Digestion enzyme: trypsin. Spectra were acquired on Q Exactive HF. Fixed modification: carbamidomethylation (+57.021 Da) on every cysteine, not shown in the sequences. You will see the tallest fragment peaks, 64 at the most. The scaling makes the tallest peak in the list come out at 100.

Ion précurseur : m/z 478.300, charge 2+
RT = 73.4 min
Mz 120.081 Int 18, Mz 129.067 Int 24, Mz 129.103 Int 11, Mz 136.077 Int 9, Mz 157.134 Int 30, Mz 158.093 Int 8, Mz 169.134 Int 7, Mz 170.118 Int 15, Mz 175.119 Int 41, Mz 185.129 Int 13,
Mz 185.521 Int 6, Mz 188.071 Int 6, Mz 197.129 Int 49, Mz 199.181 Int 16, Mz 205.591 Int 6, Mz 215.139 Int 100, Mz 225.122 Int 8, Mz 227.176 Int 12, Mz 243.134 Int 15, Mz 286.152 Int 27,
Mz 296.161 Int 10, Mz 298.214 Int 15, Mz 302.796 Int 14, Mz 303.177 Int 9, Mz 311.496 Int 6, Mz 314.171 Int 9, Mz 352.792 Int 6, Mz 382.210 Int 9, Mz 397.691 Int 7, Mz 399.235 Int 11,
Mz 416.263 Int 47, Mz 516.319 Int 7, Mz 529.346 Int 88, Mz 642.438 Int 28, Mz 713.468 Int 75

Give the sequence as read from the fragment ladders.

From precursor m/z 478.300 and charge 2+, the neutral mass comes to 954.585 Da.

With water plus a proton (19.018) as the starting point, the y ladder from the C-terminus reads:
y1 175.119: +156.101 = R
y2 303.177: +128.058 = Q
y3 416.263: +113.086 = L/I
y4 529.346: +113.083 = L/I
y6 713.468: +184.122 = tentatively A + L/I, order unknown
From the final y ion to the whole peptide (MH+): 242.12 = tentatively E + L/I, or K + N, order unknown

b series (read from the N-terminus; start 1.007, a proton):
b2 243.134: +242.127 = tentatively E + L/I, or K + N, order unknown
b3 314.171: +71.037 = A

Given the precursor mass, the b ion at 314.171 and the y ion at 529.346 break bonds that are 113.08 apart: L/I

Result: [gap 242.127]ALLLQR, incomplete where a mass is shown. I and L are not distinguished.

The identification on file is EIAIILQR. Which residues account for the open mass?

EI accounts for the 242.127 gap (calc. 242.127).
Whole peptide: calculated 954.586 Da, measured 954.585.

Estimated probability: 99%
Marked peaks: 157.134 internal-IA-28, 158.093 y1-17, 175.119 y1, 185.129 internal-IA, 199.181 internal-II-28, 215.139 a2, 225.122 b2-18, 227.176 internal-II, 243.134 b2, 286.152 y2-17, 296.161 b3-18, 298.214 internal-IAI, 303.177 y2, 314.171 b3, 399.235 y3-17, 416.263 y3, 529.346 y4, 713.468 y6